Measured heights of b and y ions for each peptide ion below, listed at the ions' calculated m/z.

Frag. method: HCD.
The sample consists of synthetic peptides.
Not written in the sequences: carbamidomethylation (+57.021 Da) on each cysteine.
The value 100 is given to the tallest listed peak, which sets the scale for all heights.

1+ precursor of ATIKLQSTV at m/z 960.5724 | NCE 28
173.092	3	b2
286.176	6	b3
306.166	2	y3
414.271	27	b4
434.225	3	y4
527.355	100	b5
547.309	6	y5
655.414	68	b6
675.404	40	y6
742.446	34	b7
788.488	11	y7
843.493	27	b8
889.535	2	y8

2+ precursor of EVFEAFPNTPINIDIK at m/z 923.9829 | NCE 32
147.113	7	y1
229.118	21	b2
260.197	11	y2
375.224	12	y3
376.187	18	b3
488.308	3	y4
505.229	11	b4
562.819	7	y10 2+
576.266	20	b5
602.351	13	y5
636.353	4	y11 2+
723.335	5	b6
812.488	34	y7
913.535	8	y8
1027.578	7	y9
1124.631	100	y10
1271.699	21	y11
1342.737	9	y12
1471.779	2	y13
1472.742	2	b13

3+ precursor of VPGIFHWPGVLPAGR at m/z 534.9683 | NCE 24
197.128	19	b2
200.619	14	y4 2+
254.150	7	b3
257.161	7	y5 2+
303.178	5	y3
326.184	2	b6 2+
367.234	5	b4
383.732	100	y8 2+
400.230	98	y4
419.224	17	b7 2+
467.750	2	b8 2+
476.772	14	y9 2+
496.261	24	b9 2+
513.314	29	y5
545.301	7	y10 2+
545.795	24	b10 2+
602.337	17	b11 2+
612.383	7	y6
618.835	10	y11 2+
651.361	26	b6
669.404	14	y7
675.378	5	y12 2+
703.888	88	y13 2+
752.415	67	y14 2+
766.457	74	y8
837.441	31	b7
952.536	7	y9
991.515	12	b9
1090.583	10	b10
1203.667	5	b11

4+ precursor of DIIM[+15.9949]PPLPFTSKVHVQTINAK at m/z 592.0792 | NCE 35
147.113	51	y1
218.150	8	y2
229.118	62	b2
332.193	12	y3
342.202	21	b3
445.277	2	y4
455.759	12	y8 2+
489.238	8	b4
505.293	6	y9 2+
523.963	22	y14 3+
546.325	8	y5
561.658	2	y15 3+
569.341	3	y10 2+
594.009	4	y16 3+
612.857	3	y11 2+
626.360	100	y17 3+
663.380	16	y12 2+
674.383	11	y6
675.371	10	y18 3+
736.915	8	y13 2+
773.452	27	y7
785.441	39	y14 2+
841.983	3	y15 2+
890.509	7	y16 2+
910.510	7	y8
939.036	11	y17 2+
1009.579	2	y9

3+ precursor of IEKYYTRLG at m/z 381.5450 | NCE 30
189.123	2	y2
243.134	2	b2
345.224	9	y3
446.272	44	y4
450.751	14	y7 2+
515.272	7	y8 2+
534.292	2	b4
609.336	62	y5
772.399	100	y6

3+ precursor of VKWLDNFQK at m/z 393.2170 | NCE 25
147.113	17	y1
211.624	6	y3 2+
228.171	11	b2
268.645	2	y4 2+
275.171	15	y2
321.684	11	b5 2+
326.158	1	y5 2+
378.706	2	b6 2+
414.250	9	b3
422.240	37	y3
452.240	1	b7 2+
475.740	4	y7 2+
527.334	7	b4
536.283	38	y4
539.788	100	y8 2+
642.361	10	b5
651.310	26	y5
756.404	4	b6
764.394	14	y6
903.472	1	b7
950.473	13	y7

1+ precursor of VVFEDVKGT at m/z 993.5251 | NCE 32
199.144	39	b2
305.182	68	y3
346.213	24	b3
404.250	18	y4
475.255	15	b4
519.277	11	y5
590.282	100	b5
648.320	8	y6
689.350	17	b6
795.388	12	y7
817.445	3	b7
874.467	21	b8
894.457	2	y8

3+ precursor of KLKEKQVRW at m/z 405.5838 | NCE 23
242.186	4	b2
294.666	6	y4 2+
314.213	8	b5 2+
358.714	6	y5 2+
361.198	2	y2
378.242	8	b6 2+
460.267	16	y3
487.283	33	y7 2+
499.324	4	b4
505.827	2	b8 2+
543.825	100	y8 2+
588.325	18	y4
627.419	6	b5
716.420	4	y5
845.463	4	y6

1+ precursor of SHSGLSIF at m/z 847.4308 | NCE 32
225.098	100	b2
312.130	42	b3
369.152	41	b4
482.236	72	b5
569.268	49	b6
682.352	18	b7

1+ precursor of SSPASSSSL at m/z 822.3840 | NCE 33
132.102	2	y1
175.071	16	b2
219.134	16	y2
272.124	12	b3
306.166	11	y3
343.161	62	b4
393.198	4	y4
430.193	29	b5
480.230	12	y5
517.225	14	b6
551.267	3	y6
604.257	4	b7
648.320	100	y7
691.289	2	b8
735.352	2	y8

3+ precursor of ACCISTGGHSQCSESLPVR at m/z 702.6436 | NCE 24
175.119	3	y1
232.075	31	b2
371.240	7	y3
392.106	25	b3
484.324	1	y4
505.190	5	b4
571.356	5	y5
592.222	3	b5
650.309	2	y11 2+
678.820	3	y12 2+
700.399	3	y6
703.766	1	b13 2+
707.331	16	y13 2+
757.854	23	y14 2+
787.431	4	y7
801.370	93	y15 2+
811.803	2	b15 2+
857.912	43	y16 2+
937.928	100	y17 2+
947.461	3	y8
1017.943	1	y18 2+
1075.520	2	y9
1162.552	4	y10